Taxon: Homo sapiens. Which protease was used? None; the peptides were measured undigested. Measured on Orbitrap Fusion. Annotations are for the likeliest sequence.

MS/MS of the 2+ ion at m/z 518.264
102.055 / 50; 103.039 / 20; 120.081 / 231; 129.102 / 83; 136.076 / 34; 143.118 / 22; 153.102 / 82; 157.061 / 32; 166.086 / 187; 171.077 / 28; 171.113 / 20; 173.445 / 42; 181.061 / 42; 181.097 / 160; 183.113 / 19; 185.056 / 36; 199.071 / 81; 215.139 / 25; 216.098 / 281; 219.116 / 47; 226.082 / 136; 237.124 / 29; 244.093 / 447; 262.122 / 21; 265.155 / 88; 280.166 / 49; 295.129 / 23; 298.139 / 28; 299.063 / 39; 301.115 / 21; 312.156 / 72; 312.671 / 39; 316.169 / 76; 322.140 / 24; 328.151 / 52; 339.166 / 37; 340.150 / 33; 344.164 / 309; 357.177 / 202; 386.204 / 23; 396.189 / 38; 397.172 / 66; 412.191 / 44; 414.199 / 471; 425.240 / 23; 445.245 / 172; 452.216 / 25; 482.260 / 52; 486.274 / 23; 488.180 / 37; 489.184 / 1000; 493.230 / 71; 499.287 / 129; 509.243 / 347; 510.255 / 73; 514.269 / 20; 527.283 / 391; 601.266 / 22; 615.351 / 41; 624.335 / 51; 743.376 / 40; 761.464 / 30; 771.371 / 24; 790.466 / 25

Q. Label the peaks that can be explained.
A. y1 (166.09) | y2 (265.16) | y3 (412.19) | y4 (509.24) | b2 (244.09) | b3 (357.18) | b4 (414.20) | b5 (527.28) | b6 (624.34) | b7 (771.37) | y4-CH4SO (445.25) | y6-CH4SO (615.35) | b2-H2O (226.08) | b3-H2O (339.17) | b3-NH3 (340.15) | b4-H2O (396.19) | b4-NH3 (397.17) | b5-NH3 (510.26) | a2 (216.10) | a4 (386.20) | a5 (499.29) | a7 (743.38) | internal-IG-CO (143.12) | internal-IG (171.11) | internal-PM(ox)V (344.16) | imm E (102.06) | imm F (120.08)

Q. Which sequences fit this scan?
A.
#1 NEIGIPM(ox)VF, probability 0.99

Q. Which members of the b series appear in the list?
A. b2, b3, b4, b5, b6 and b7.